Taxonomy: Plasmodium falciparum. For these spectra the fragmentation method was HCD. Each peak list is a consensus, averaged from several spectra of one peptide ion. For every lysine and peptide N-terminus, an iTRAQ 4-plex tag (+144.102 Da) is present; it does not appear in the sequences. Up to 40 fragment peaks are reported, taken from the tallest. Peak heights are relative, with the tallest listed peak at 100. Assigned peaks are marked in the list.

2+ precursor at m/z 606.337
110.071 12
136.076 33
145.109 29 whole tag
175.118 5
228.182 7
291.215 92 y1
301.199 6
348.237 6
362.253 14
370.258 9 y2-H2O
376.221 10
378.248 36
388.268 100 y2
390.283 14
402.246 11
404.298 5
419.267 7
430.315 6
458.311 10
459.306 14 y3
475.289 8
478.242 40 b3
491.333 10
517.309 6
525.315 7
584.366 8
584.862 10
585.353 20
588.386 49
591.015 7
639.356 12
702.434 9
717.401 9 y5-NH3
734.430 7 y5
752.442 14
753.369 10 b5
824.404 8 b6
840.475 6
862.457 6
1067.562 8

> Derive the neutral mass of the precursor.
Subtract 1.00728 from the m/z and multiply the result by 2: 1210.659 Da.

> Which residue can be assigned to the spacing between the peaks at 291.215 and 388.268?
They sit 97.053 apart, and that matches proline (P) (residue mass 97.053).

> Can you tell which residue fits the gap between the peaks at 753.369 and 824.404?
The spacing comes out at 71.035. That corresponds to alanine (A), residue mass 71.037.

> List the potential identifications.
FADQFAPK
ID confidence: confident, 99%

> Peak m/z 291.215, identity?
m/z 291.215 is assigned as y1, that is, the last residue (K), charge 1+.

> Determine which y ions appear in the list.
y1, y2, y3 and y5.

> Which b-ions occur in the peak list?
b3, b5 and b6.